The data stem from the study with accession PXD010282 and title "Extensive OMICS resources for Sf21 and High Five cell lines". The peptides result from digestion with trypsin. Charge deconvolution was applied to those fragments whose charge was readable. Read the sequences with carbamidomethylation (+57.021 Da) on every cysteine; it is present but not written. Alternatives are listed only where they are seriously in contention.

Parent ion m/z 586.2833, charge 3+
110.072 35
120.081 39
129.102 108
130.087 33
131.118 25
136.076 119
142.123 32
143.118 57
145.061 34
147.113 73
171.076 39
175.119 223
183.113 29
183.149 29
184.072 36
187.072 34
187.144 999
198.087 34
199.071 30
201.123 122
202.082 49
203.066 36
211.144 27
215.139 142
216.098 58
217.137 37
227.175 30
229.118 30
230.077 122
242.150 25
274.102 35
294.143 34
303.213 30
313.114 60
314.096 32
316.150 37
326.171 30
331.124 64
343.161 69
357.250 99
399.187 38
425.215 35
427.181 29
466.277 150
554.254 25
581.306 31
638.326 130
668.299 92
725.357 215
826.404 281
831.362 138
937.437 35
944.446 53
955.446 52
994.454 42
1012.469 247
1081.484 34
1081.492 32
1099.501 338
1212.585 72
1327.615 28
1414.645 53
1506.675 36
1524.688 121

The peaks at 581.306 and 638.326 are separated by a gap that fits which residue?
Gap: 57.020 | Match: glycine (G) | Residue mass: 57.021

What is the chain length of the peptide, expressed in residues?
Number of residues: 16.

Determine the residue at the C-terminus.
Residue: arginine (R).

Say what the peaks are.
136.08 -> imm. Y | 145.06 -> int(SG) | 175.12 -> y(1) | 183.11 -> int(LS-H2O) | 187.07 -> int(GE) | 187.14 -> a(2) | 198.09 -> int(QS-H2O) | 201.12 -> int(LS) | 203.07 -> int(SD) | 215.14 -> b(2) | 216.10 -> int(QS) | 229.12 -> int(DL) | 242.15 -> int(LQ) | 274.10 -> int(SGE) | 303.21 -> y(2) | 313.11 -> int(QSD-H2O) | 316.15 -> int(SDL) | 326.17 -> b(3)-NH3 | 331.12 -> int(QSD) | 466.28 -> y(3) | 581.31 -> y(4) | 638.33 -> y(5) | 725.36 -> y(6) | 826.40 -> y(7) | 937.44 -> y(8)-H2O | 955.45 -> y(8) | 994.45 -> y(9)-H2O | 1012.47 -> y(9) | 1081.49 -> y(10)-H2O | 1099.50 -> y(10) | 1212.59 -> y(11) | 1327.62 -> y(12) | 1414.65 -> y(13) | 1524.69 -> y(14)-H2O

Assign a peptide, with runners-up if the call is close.
TLQSDLSGETSGDYKR
Assignment confidence: 99%

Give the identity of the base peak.
The peak at m/z 187.144 belongs to a(2), i.e. the first 2 residues (TL), charge 1+, minus CO.

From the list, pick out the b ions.
b2.

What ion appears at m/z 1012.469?
The peak at m/z 1012.469 is y(9): the last 9 residues (GETSGDYKR), charge 1+.